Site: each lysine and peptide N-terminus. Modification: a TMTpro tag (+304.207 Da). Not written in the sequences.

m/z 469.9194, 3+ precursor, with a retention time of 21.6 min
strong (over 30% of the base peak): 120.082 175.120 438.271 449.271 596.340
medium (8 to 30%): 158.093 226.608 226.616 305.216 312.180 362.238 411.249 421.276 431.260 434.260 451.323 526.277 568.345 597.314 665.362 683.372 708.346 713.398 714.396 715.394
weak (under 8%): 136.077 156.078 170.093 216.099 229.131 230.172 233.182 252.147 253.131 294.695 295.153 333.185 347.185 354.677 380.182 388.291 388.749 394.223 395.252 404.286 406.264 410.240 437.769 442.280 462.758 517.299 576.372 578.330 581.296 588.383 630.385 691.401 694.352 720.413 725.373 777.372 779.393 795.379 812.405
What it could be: {"GSFSQADVHR": "confident, 99%"}
Precursor error: +9.7 ppm | Explained intensity: 54% | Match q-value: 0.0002 | Organism: Mus musculus
Fragment annotation:
120.082 → imm F
449.271 → b2
175.120 → y1
596.340 → b3
411.249 → y3
597.314 → y5
526.277 → y4
568.345 → a3
312.180 → y2
362.238 → b1
305.216 → tag ion
708.346 → y6-NH3
665.362 → b4-H2O
683.372 → b4
421.276 → a2
431.260 → b2-H2O
158.093 → y1-NH3
725.373 → y6
295.153 → y2-NH3
812.405 → y7
578.330 → b3-H2O
354.677 → y6-NH3 2+
795.379 → y7-NH3
394.223 → y3-NH3
216.099 → internal-SQ

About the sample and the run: Sample from Mus musculus. Sample details: run type: fraction series; material: neocortex; fraction: basic pH fraction 54. Cleavage enzyme: trypsin. Instrument: Orbitrap Exploris 480, HCD.